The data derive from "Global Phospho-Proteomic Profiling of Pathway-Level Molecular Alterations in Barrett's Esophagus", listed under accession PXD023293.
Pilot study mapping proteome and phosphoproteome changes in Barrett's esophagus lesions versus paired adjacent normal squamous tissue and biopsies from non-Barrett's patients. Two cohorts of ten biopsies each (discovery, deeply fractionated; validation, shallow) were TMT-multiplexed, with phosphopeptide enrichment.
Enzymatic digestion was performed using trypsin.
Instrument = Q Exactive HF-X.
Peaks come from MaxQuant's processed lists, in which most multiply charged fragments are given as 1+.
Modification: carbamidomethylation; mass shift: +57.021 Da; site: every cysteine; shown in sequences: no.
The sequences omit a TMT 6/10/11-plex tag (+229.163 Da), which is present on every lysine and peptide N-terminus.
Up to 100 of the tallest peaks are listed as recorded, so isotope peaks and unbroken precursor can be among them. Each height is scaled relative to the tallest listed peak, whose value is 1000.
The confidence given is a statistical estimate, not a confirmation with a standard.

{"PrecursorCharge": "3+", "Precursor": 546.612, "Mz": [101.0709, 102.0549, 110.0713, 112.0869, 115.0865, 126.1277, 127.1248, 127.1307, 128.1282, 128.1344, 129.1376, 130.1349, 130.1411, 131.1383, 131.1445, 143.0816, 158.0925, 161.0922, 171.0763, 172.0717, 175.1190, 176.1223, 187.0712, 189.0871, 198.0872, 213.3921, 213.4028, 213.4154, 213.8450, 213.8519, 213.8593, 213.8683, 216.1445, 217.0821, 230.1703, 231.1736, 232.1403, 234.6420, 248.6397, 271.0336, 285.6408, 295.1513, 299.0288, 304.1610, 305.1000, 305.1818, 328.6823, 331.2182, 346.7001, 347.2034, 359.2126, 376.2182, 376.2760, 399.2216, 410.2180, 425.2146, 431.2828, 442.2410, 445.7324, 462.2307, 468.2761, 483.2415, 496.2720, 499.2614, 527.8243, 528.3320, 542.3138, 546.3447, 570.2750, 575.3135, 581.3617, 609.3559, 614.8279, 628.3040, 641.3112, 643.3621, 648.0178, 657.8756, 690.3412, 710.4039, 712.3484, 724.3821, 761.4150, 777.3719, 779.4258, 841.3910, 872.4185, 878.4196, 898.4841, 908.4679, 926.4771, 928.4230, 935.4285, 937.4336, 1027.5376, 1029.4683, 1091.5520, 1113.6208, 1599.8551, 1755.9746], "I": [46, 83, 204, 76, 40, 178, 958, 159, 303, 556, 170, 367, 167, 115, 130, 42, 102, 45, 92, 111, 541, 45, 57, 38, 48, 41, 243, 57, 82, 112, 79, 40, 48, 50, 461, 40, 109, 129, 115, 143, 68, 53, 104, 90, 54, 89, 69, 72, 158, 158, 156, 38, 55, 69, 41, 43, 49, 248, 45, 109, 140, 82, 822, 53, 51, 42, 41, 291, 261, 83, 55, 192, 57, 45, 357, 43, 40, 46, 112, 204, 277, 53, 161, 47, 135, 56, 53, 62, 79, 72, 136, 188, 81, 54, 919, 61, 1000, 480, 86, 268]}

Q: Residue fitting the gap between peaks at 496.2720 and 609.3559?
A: Between the peaks lies a gap of 113.0839, matching leucine or isoleucine (L/I), for which the residue mass is 113.0841.

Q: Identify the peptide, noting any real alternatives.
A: EHLTSEAASGNHR
Chance of being right: 0.99
Close rivals: none found

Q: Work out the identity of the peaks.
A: y_1 175.1190, y_4 483.2415, y_5 570.2750, y_5^2 285.6408, y_6 641.3112, y_7 712.3484, y_8 841.3910, y_9 928.4230, y_10 1029.4683, b_1 359.2126, b_2 496.2720, b_2^2 248.6397, b_3 609.3559, b_3^2 305.1818, b_4 710.4039, b_5^2 399.2216, b_6 926.4771, b_7^2 499.2614, y_1-NH3 158.0925, y_2-NH3 295.1513, b_4-H2O^2 346.7001, b_5-H2O 779.4258, b_6-H2O 908.4679, a_1 331.2182, a_2 468.2761, a_3 581.3617, a_6 898.4841, immonium E 102.0549, immonium H 110.0713, immonium R-NH3 112.0869, intact tag 230.1703, reporter ion 126.1277, reporter ion 127.1248, reporter ion 127.1307, reporter ion 128.1282, reporter ion 128.1344, reporter ion 129.1376, reporter ion 130.1349, reporter ion 130.1411, reporter ion 131.1383, reporter ion 131.1445, y_1+i 176.1223, intact tag+i 231.1736